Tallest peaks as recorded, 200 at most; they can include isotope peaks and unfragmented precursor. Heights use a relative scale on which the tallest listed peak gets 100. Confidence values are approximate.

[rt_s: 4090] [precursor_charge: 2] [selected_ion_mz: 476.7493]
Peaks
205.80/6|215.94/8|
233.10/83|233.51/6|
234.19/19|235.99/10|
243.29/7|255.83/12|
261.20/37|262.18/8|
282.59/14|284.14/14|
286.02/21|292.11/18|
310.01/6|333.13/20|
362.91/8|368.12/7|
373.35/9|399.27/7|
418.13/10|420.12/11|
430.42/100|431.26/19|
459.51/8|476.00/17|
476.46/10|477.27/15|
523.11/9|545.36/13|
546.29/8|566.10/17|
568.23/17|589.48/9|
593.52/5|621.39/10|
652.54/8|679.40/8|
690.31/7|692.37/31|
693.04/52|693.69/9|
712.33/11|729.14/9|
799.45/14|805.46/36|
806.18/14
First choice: FIFDPWK - 99%
Mods: none
Error: -1.5 ppm
Intensity explained: 44%
Backbone bonds with an ion: 5 of 6
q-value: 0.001
Assignments: y2 +WK at 333.13, y3 +P at 430.42, y4 +D at 545.36, y5 +F at 692.37, y6 +I at 805.46, b2 +FI at 261.20, b4 +FD at 523.11, b2-H2O at 243.29, a2 at 233.10, y3+i at 431.26

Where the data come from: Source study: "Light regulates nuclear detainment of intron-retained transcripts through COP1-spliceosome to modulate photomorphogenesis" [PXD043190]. Sample from Arabidopsis thaliana. Conditions of this sample: genotype: DCS6 overexpression (YFP tag); treatment: immunoprecipitation bait DCS6 (YFP tag). Digestion of the proteins employed trypsin. For these measurements the instrument was Orbitrap Fusion and fragmentation was done by HCD. The fragment scans are low resolution (about ±0.5 m/z).